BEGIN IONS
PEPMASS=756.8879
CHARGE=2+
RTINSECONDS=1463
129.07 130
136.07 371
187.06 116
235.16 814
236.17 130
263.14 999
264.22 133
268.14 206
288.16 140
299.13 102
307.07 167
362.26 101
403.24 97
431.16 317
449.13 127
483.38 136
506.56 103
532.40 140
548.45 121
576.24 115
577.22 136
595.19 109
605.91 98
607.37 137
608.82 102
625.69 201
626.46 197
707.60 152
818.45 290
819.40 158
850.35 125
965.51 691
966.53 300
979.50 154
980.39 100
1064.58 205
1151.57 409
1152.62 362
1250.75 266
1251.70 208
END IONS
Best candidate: VYVSVFGNDEQKK (confidence 99%)
Molecular formula: C68H105N17O22
Calculated monoisotopic mass: 1511.7620 Da
Error: -0.5 ppm
Matched intensity: 73%
Bonds covered: 8 of 12
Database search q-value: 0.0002
Species: Ruminiclostridium cellulolyticum
Residues the ladder does not order: G7-D9, Q11-K13
Annotated peaks:
| m/z | ion |
|---|---|
| 403.24 | y3 |
| 532.40 | y4 |
| 818.45 | y7 |
| 965.51 | y8 |
| 483.38 | y8²⁺ |
| 1064.58 | y9 |
| 1151.57 | y10 |
| 576.24 | y10²⁺ |
| 1250.75 | y11 |
| 707.60 | y12²⁺ |
| 263.14 | b2 |
| 362.26 | b3 |
| 449.13 | b4 |
| 548.45 | b5 |
| 129.07 | y1-H2O |
| 431.16 | b4-H2O |
| 235.16 | a2 |
| 136.07 | imm Y |
| 819.40 | y7 iso1 |
| 966.53 | y8 iso1 |
| 1152.62 | y10 iso1 |
| 1251.70 | y11 iso1 |

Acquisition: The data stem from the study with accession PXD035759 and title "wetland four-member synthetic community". Recorded for this sample: organism: Ruminiclostridium cellulolyticum + Desulfovibrio vulgaris + Methanospirillum hungatei + Methanosaeta concilii; strain: H10 + Hildenborough + JF-1 + GP6; material: cells (quad-culture cell pellet); medium: modified VM medium with 10 g/L cellulose. Peptides were generated by digestion with trypsin. MS instrument: LTQ Orbitrap Elite | fragmentation: HCD. Expect fragment mass errors of up to 0.5 m/z.